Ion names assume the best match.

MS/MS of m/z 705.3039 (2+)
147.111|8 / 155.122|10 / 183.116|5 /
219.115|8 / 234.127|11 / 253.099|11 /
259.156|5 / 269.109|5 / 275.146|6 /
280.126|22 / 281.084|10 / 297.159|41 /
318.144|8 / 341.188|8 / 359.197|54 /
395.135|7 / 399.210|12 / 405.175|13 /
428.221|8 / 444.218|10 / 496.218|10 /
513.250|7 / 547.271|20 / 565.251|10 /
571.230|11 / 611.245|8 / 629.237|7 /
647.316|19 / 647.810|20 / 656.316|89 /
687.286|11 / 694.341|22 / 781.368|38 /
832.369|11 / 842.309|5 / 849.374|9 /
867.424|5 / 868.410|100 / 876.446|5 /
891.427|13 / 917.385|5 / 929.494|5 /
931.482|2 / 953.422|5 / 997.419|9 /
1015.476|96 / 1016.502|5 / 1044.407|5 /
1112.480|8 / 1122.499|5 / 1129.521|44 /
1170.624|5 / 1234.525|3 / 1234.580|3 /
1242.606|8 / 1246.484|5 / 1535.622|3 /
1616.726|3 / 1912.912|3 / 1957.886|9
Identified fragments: {"147.111": "y1", "183.116": "b2-98", "253.099": "a2", "281.084": "b2", "297.159": "b3-98", "341.188": "y3-18", "359.197": "y3", "395.135": "b3", "428.221": "y4-18", "444.218": "b4-98", "547.271": "y5", "565.251": "y10^2+", "629.237": "b5", "656.316": "precursor-98^2+", "694.341": "y6", "781.368": "y7", "868.410": "y8", "953.422": "b9-98", "1015.476": "y9", "1112.480": "y10-17", "1129.521": "y10", "1242.606": "y11", "1246.484": "b11-17"}
Peptide call: S(ph)INFSSFTSPDK [99%]
Molecular formula: C59H89N14O24P
Calculated mass: 1408.5912 Da
Precursor error: +1.5 ppm
Precursor neutral mass: 1408.593 Da

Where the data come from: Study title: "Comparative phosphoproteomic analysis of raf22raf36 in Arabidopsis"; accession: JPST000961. The sample was prepared from Arabidopsis thaliana. The study examines how the Raf-like kinases Raf36 and Raf22, which act downstream of SnRK2 kinases, shape abscisic acid (ABA) signalling in Arabidopsis. Phosphoproteomes of wild-type and raf22raf36-1 double mutant plants were compared to find proteins phosphorylated downstream of these kinases. Enzymatic digestion was performed using trypsin. Mass spectrometer: TripleTOF 5600.